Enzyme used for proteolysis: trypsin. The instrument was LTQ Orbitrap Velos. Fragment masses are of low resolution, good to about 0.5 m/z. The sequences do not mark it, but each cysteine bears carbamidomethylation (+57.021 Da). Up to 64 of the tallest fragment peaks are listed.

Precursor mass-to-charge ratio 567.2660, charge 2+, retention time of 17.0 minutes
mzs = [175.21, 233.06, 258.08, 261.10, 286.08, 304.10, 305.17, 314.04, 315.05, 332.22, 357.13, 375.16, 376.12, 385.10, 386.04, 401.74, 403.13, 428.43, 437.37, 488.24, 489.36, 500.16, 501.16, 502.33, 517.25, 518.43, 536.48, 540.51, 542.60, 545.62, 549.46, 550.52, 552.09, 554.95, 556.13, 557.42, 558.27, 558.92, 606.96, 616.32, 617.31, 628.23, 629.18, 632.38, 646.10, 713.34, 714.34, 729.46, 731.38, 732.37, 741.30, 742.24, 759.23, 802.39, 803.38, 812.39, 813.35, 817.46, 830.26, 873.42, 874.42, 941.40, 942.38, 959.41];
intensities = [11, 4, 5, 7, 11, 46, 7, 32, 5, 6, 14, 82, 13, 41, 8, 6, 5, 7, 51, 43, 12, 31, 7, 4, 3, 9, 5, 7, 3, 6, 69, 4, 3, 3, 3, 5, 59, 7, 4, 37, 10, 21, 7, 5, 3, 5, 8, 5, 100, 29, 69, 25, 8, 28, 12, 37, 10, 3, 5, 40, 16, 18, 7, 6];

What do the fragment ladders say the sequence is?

A neutral mass of 1132.517 Da follows from the precursor at m/z 567.2660 with charge 2+.

y series (read from the C-terminus; start 19.018, water plus a proton):
y1 175.21: +156.19 = R
y3 375.16: +199.95 = a gap, perhaps A + E, or L/I + S, or T + V
y4 488.24: +113.08 = L/I
y5 616.32: +128.08 = K/Q
y6 731.38: +115.06 = D
y7 802.39: +71.01 = A
y8 873.42: +71.03 = A
Last y ion to MH+: 260.10 = a gap, perhaps E + M, or F + L/I, or L/I + M(+15.99), or P + Y

Start at 1.007 (a proton) and follow the b series from the N-terminus:
b2 261.10: +260.09 = a gap, perhaps E + M, or F + L/I, or L/I + M(+15.99), or P + Y
b3 332.22: +71.12 = A
b4 403.13: +70.91 = A
b6 646.10: +242.97 = a gap, perhaps D + K/Q, or E + N, or G + W, or R + S
b7 759.23: +113.13 = L/I
b8 830.26: +71.03 = A
b9 959.41: +129.15 = E
Last b ion to MH+ minus water: 156.10 = R

What the steps support is <260.09>AAD(K/Q)LAER; they leave the rest open. Mass does not tell L from I, so L stands for either.

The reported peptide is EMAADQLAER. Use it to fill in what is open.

260.09: EM, 260.083 by calculation
Total: 1132.518 Da calculated, 1132.517 Da from the precursor.

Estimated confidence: very strong
What each peak is: {"y1": 175.21, "a2": 233.06, "b2": 261.10, "y2-H2O": 286.08, "y2 or a3": 304.10, "b3-H2O": 314.04, "b3": 332.22, "y3-H2O or y6-H2O^2": 357.13, "y3": 375.16, "y3 M+1": 376.12, "b4-H2O": 385.10, "b4-H2O M+1": 386.04, "y7^2": 401.74, "b4": 403.13, "y8^2": 437.37, "y4": 488.24, "y4 M+1": 489.36, "b5-H2O": 500.16, "b5-H2O M+1": 501.16, "precursor-H2O^2": 558.27, "y5": 616.32, "y5 M+1": 617.31, "b6-H2O": 628.23, "b6": 646.10, "y6-H2O": 713.34, "y6-NH3": 714.34, "y6": 731.38, "y6 M+1": 732.37, "b7-H2O": 741.30, "b7-H2O M+1": 742.24, "b7": 759.23, "y7": 802.39, "y7 M+1": 803.38, "b8-H2O": 812.39, "b8": 830.26, "y8": 873.42, "y8 M+1": 874.42, "b9-H2O": 941.40, "b9": 959.41}